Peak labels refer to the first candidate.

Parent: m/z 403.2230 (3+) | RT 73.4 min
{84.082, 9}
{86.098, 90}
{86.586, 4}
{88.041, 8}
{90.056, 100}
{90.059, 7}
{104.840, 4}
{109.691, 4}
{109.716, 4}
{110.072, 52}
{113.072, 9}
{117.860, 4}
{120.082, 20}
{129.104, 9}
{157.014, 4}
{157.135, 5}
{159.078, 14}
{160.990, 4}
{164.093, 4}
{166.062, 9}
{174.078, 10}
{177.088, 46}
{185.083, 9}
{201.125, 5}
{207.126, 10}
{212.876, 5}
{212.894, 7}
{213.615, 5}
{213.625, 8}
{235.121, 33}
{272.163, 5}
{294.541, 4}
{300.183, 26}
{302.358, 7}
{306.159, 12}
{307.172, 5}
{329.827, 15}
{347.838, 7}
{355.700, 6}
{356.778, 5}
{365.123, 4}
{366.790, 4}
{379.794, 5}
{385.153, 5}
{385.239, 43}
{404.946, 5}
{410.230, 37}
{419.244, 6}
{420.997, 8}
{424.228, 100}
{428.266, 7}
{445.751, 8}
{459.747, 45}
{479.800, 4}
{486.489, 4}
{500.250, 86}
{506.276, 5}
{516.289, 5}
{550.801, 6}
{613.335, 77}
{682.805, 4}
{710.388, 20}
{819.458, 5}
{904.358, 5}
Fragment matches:
  90.056 y1 +A
  177.088 y2 +S
  500.250 b4
  613.335 b5 +L
  307.172 b5^2
  710.388 b6 +P
  355.700 b6^2
  424.228 b7^2 +H
  459.747 b8^2 +A
  516.289 b9^2 +L
  159.078 y2-H2O
  272.163 y3-H2O
  550.801 b10-H2O^2
  201.125 LS internal
  207.126 PH-CO internal
  235.121 PH internal
  306.159 PHA internal
  419.244 LPHA internal
  506.276 PHALS internal
  86.098 imm(L/I)
  88.041 imm(D)
  110.072 imm(H)
Match: RLDDLPHALSA
Estimated probability: 99%
Other candidates: none
Matched intensity: 68%; Backbone bonds with an ion: 7 of 10; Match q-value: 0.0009; From protein: Hemoglobin subunit theta-1 (HBQ1, P09105); Location: 73-83; Precursor neutral mass: 1206.647 Da

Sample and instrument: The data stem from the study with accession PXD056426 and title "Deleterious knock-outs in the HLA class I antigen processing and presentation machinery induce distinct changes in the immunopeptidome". Taxonomy: Homo sapiens. Sample conditions: strain: HAP1; material: cultured cells; extract: HLA class I immunopeptides (W6/32 immunoprecipitation). Digestion: none; peptides measured without protease treatment. Acquired on Q Exactive HF with HCD.